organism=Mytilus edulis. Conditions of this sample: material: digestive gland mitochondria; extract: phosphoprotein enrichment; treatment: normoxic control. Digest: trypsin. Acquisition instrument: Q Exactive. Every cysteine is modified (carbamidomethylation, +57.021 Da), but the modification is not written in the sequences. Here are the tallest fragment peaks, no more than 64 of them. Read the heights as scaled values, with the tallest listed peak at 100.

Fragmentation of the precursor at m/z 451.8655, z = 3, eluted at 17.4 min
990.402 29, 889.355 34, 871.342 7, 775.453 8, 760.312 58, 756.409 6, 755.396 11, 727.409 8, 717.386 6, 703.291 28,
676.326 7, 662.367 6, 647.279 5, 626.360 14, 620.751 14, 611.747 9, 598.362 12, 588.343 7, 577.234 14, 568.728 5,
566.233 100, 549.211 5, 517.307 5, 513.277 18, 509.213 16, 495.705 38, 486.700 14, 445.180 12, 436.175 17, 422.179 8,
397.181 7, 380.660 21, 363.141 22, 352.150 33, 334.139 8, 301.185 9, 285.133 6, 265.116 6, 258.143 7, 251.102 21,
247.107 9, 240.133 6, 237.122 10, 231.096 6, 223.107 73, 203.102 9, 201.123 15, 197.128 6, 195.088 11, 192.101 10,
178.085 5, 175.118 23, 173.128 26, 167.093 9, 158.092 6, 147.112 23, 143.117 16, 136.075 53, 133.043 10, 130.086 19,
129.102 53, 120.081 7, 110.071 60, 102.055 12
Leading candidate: ISYTEGHGSSCR, probability 99%
Modified residues: only the fixed ones
Molecular formula: C54H84N18O21S
Error: -2.4 ppm
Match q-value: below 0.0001
Stretches of unproven order: S10-C11
Peak identities: 566.233 y5, 223.107 int(SY-CO), 110.071 immonium H, 760.312 y7, 136.075 immonium Y, 495.705 y9++, 889.355 y8, 352.150 y6++, 990.402 y9, 703.291 y6, 173.128 a2, 175.118 y1, 251.102 int(SY), 380.660 y7++, 436.175 y8-H2O++, 509.213 y4, 201.123 b2, 486.700 y9-H2O++, 577.234 y10++, 620.751 y11++, 102.055 immonium E, 445.180 y8++, 195.088 int(GH), 133.043 immonium C(cam), 237.122 int(YT-CO), 167.093 int(GH-CO), 247.107 int(YT-H2O), 203.102 int(TE-CO), 611.747 y11-H2O++, 422.179 y3, 871.342 y8-H2O, 265.116 int(YT), 231.096 int(TE), 158.092 y1-NH3, 568.728 y10-NH3++, 549.211 y5-NH3